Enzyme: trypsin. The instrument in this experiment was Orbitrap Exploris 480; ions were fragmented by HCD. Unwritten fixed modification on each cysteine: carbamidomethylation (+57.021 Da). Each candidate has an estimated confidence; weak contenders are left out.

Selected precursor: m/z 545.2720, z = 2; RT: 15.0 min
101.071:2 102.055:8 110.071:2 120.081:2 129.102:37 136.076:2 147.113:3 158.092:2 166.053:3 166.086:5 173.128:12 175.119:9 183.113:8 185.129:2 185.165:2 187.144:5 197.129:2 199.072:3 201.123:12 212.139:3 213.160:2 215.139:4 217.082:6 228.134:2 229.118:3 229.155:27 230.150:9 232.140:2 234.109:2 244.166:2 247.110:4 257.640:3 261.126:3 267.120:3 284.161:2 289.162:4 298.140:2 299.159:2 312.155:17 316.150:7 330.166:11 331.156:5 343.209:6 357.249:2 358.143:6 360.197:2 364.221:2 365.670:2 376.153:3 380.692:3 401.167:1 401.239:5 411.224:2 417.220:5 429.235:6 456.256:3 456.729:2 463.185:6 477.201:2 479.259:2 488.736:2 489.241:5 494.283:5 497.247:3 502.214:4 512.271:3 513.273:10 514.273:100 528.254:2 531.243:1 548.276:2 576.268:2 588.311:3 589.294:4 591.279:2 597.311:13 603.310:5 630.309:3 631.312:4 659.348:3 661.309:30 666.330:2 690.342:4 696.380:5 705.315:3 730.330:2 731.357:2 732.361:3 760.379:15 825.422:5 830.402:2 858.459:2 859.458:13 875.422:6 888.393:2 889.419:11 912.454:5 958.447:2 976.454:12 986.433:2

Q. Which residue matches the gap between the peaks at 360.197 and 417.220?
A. Observed 57.023, residue mass 57.021, matched to glycine (G).

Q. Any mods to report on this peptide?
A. The answer is yes: oxidation on M5.

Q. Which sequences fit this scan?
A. LSEVM[+15.9949]PGAGGR
Estimated confidence: very strong
Not ruled out: n/a

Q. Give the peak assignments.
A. imm E (102.06), y1-17 (158.09), a2 (173.13), y1 (175.12), b2-18 (183.11), internal SE-18 (199.07), b2 (201.12), internal SE (217.08), internal EV (229.12), y2 (232.14), internal VM[+15.9949] (247.11), y6^2 (257.64), y3 (289.16), internal SEV-18 (298.14), y7-64^2 (299.16), b3-18 (312.16), internal SEV (316.15), b3 (330.17), y7^2 (331.16), internal EVM[+15.9949]-18 (358.14), y4 (360.20), internal EVM[+15.9949] (376.15), y8^2 (380.69), a4 (401.24), b4-18 (411.22), y5 (417.22), b4 (429.24), internal SEVM[+15.9949] (463.19), y6-17 (497.25), b5-64 (512.27), precursor-64^2 (513.27), y6 (514.27), a5 (548.28), b5 (576.27), y7-64 (597.31), y7 (661.31), y8-64 (696.38), y8 (760.38), y9-64 (825.42), y9 (889.42), y10-64 (912.45), y10-18 (958.45), y10 (976.45)

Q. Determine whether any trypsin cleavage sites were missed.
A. Missed sites: 0.

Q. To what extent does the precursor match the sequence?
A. The calculated value is m/z 545.2715, and the resulting error is +0.9 ppm.

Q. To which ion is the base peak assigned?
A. m/z 514.273 is identified as y6, representing the last 6 residues (PGAGGR), charge 1+.